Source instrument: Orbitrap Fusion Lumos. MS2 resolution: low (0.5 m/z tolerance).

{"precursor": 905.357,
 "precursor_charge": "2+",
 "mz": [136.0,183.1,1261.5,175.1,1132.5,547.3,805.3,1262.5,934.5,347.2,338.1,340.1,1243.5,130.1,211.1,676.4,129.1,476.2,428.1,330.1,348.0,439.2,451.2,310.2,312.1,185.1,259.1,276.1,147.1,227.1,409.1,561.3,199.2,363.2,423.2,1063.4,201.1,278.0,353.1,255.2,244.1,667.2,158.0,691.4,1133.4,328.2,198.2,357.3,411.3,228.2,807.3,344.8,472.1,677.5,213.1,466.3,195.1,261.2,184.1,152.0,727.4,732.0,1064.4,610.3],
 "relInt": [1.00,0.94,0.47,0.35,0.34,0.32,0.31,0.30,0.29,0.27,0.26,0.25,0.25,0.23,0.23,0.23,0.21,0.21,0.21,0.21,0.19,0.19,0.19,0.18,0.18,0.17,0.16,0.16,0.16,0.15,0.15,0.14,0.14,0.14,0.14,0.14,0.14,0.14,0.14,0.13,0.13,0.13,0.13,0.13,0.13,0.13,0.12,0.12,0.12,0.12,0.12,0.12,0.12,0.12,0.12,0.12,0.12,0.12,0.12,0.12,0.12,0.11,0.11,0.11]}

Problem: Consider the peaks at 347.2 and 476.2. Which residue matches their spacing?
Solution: The gap equals 129.0 and corresponds to glutamate (E), which has a residue mass of 129.0.

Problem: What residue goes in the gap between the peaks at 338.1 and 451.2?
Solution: With a residue mass of 113.1, leucine or isoleucine (L/I) matches the gap of 113.1.

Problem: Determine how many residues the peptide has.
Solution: 15 residues in total.

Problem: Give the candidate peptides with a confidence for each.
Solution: [Gln->pyro-Glu]-QEPIES[Phospho]EEEEAEATR
Probability correct: 99%
Lower-ranked matches: none found

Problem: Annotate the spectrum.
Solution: 175.1 y1 +R; 276.1 y2 +T; 347.2 y3 +A; 476.2 y4 +E; 547.3 y5 +A; 676.4 y6 +E; 805.3 y7 +E; 934.5 y8 +E; 1063.4 y9 +E; 338.1 b3 +[Gln->pyro-Glu]-QEP; 451.2 b4 +I; 158.0 y1-17; 259.1 y2-17; 330.1 y3-17; 1132.5 y10-98; 1261.5 y11-98; 213.1 a2; 423.2 a4; 677.5 y6 isotope; 1064.4 y9 isotope; 1133.4 y10-98 isotope; 1262.5 y11-98 isotope

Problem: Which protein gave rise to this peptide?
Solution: Histone deacetylase 4 (Hdac4, Q6NZM9), residues 557 to 571.

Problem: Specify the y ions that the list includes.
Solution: y1, y2, y3, y4, y5, y6, y7, y8 and y9.

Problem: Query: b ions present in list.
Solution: b3 and b4.

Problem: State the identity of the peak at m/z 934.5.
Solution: m/z 934.5 is due to y8, that is, the last 8 residues (EEEAEATR), charge 1+.